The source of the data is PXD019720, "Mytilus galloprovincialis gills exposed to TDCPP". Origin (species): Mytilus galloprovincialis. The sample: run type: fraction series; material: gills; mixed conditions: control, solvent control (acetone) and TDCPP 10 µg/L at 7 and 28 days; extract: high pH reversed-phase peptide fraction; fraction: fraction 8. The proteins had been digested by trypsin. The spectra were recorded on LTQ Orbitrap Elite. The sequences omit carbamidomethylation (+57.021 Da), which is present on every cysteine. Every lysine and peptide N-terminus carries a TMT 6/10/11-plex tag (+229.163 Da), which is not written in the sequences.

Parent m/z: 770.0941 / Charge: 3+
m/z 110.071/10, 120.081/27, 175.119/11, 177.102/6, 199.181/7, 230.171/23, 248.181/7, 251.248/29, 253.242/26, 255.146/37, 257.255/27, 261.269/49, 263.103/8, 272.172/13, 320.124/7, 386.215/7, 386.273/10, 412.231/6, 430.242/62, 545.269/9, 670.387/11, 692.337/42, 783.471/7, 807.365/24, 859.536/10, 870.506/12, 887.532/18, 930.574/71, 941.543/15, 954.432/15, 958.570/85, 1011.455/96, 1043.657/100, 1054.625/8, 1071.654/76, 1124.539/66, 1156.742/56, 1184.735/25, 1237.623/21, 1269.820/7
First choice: RPFGLSALIIGFDFDGTPR, probability 99%
Mods: only the fixed ones | Formula: C105[13C]4H167N26[15N]O28 | Calculated monoisotopic mass: 2307.2578 Da | Error: +1.1 ppm | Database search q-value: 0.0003 | Measured neutral mass: 2307.260 Da
Assignments:
175.119  y1
272.172  y2
430.242  y4
545.269  y5
692.337  y6
807.365  y7
954.432  y8
1011.455  y9
1124.539  y10
1237.623  y11
386.273  b1
887.532  b6
958.570  b7
1071.654  b8
1184.735  b9
255.146  y2-NH3
412.231  y4-H2O
670.387  b4-NH3
783.471  b5-NH3
870.506  b6-NH3
941.543  b7-NH3
1054.625  b8-NH3
859.536  a6
930.574  a7
1043.657  a8
1156.742  a9
263.103  int(FD)
320.124  int(GFD)
120.081  immonium F
230.171  intact tag